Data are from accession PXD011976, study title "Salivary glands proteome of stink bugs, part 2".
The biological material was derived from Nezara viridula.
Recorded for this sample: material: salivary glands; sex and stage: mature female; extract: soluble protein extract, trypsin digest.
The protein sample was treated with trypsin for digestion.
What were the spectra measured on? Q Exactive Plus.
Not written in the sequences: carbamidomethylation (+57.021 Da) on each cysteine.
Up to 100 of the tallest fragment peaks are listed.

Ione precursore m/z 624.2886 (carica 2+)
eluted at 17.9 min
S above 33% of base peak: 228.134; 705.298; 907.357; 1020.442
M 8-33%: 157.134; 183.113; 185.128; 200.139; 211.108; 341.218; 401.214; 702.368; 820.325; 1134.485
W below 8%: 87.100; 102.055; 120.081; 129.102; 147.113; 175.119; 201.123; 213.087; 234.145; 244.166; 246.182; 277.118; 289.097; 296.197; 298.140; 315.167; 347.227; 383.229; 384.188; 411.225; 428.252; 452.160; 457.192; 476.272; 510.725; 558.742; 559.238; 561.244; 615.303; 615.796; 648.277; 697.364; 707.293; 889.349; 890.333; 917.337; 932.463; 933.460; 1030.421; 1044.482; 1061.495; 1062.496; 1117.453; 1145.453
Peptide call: INISDGSCPER
ID confidence: near certain
PTMs: only the fixed ones; Formula: C49H82N16O20S; Monoisotopic mass: 1246.5612 Da; Mass error: +1.2 ppm; Explained intensity: 78%; Backbone bonds with an ion: 9 of 10; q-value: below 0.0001; Source protein: K Homology domain-containing protein (NEZAVI_LOCUS10655, A0A9P0HGN8); Location: 51-61; Species: Nezara viridula; Measured neutral mass: 1246.563 Da
Annotated peaks: y(1)+ 175.119, y(3)+ 401.214, y(4)+ 561.244, y(5)+ 648.277, y(6)+ 705.298, y(7)+ 820.325, y(8)+ 907.357, y(9)+ 1020.442, y(9)++ 510.725, y(10)+ 1134.485, b(2)+ 228.134, b(3)+ 341.218, b(4)+ 428.252, y(3)-NH3+ 384.188, y(8)-H2O+ 889.349, y(8)-NH3+ 890.333, y(10)-NH3+ 1117.453, y(10)-H2O++ 558.742, y(10)-NH3++ 559.238, b(2)-NH3+ 211.108, b(4)-NH3+ 411.225, a(2)+ 200.139, int. IS-H2O 183.113, int. IS 201.123, int. NIS 315.167, E immonium 102.055
Looks chimeric with: AIETEPETEVK, 2+, precursor 623.31. Ions: y(1)+ 147.113, b(2)+ 185.128, y(2)+ 246.182, y(4)+ 476.272, y(6)+ 702.368, y(8)+ 932.463, y(9)+ 1061.495